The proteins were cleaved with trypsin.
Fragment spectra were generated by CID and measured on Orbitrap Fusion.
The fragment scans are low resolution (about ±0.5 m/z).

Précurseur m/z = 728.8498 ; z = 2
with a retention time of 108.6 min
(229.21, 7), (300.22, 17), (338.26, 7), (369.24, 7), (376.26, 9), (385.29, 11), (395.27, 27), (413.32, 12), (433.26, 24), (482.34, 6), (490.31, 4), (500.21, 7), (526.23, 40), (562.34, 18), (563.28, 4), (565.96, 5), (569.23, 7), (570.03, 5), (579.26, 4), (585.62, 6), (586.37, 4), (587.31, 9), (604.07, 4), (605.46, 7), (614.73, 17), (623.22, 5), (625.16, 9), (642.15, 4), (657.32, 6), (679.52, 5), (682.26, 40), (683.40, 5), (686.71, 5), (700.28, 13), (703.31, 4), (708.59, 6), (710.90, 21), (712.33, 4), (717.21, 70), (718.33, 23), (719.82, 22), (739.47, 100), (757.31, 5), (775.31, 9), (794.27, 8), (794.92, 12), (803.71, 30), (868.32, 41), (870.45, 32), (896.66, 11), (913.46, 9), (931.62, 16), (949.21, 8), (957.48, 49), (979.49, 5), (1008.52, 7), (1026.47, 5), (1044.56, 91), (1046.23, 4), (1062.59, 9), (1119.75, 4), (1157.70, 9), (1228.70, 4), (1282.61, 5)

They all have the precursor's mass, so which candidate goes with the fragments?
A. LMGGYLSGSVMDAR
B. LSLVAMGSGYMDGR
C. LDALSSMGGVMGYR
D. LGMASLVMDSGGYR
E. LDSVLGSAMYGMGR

It is C, LDALSSMGGVMGYR. Matching the b and y ions to the spectrum gives 1 for A, 4 for B, 24 for C, 6 for D and 5 for E.

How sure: confident, 99%
Fragment ions: 338.26 (y2), 526.23 (y4), 682.26 (y6), 739.47 (y7), 870.45 (y8), 957.48 (y9), 1044.56 (y10), 1157.70 (y11), 579.26 (y11++), 1228.70 (y12), 614.73 (y12++), 229.21 (b2), 300.22 (b3), 413.32 (b4), 500.21 (b5), 587.31 (b6), 775.31 (b8), 931.62 (b10), 1062.59 (b11), 1282.61 (b13), 1026.47 (y10-H2O), 482.34 (b5-H2O), 569.23 (b6-H2O), 913.46 (b10-H2O), 385.29 (a4), 395.27 (y3 or b4-H2O), 719.82 (precursor-H2O++), 683.40 (y6 isotope)